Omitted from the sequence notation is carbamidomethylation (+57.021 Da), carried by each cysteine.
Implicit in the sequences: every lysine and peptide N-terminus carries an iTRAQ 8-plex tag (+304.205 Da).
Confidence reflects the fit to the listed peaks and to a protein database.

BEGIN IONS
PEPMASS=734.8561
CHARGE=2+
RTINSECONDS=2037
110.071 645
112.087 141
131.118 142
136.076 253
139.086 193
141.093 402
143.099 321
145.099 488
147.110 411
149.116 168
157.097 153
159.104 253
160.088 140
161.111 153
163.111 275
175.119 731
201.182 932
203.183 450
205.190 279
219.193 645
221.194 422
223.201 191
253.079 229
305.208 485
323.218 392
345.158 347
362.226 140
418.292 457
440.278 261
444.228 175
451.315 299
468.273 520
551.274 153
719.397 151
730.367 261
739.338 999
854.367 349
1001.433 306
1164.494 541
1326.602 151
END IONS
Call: YFN(+0.98)SSTMTGR (0.70)
Annotation:
| m/z | ion |
|---|---|
| 175.119 | y1 |
| 739.338 | y7 |
| 854.367 | y8 |
| 1001.433 | y9 |
| 468.273 | b1 |
| 730.367 | b3 |
| 440.278 | a1 |
| 112.087 | imm. R-NH3 |
| 136.076 | imm. Y |

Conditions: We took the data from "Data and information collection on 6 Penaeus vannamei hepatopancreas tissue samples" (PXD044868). The sample under study is from Penaeus vannamei. Sample details: material: hepatopancreas; treatment: white spot syndrome virus infection; time: 12 h post infection. The proteins were cleaved with trypsin. Data acquired on Q Exactive HF.